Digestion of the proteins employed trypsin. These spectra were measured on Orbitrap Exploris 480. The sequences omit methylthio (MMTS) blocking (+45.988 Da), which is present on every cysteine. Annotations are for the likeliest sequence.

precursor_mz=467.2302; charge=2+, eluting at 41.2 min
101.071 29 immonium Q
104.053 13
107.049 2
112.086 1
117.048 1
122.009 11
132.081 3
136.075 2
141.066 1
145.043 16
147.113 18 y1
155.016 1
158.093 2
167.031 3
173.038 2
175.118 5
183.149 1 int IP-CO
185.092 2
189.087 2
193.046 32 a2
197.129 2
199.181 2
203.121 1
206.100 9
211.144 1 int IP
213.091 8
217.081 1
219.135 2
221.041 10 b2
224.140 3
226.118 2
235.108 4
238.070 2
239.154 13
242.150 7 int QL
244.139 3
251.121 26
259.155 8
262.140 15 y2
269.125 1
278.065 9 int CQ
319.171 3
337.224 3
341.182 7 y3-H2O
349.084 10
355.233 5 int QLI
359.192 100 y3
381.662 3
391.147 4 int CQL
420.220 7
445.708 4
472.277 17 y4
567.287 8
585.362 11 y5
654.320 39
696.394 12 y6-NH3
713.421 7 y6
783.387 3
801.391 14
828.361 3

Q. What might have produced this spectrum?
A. ACQLIPDK (0.99)

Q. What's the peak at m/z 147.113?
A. The ion at m/z 147.113 is y1, corresponding to the last residue (K), charge 1+.

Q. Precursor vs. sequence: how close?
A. With a calculated m/z of 467.2303, the error comes to -0.1 ppm.

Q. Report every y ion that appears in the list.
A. y1, y2, y3, y4, y5 and y6.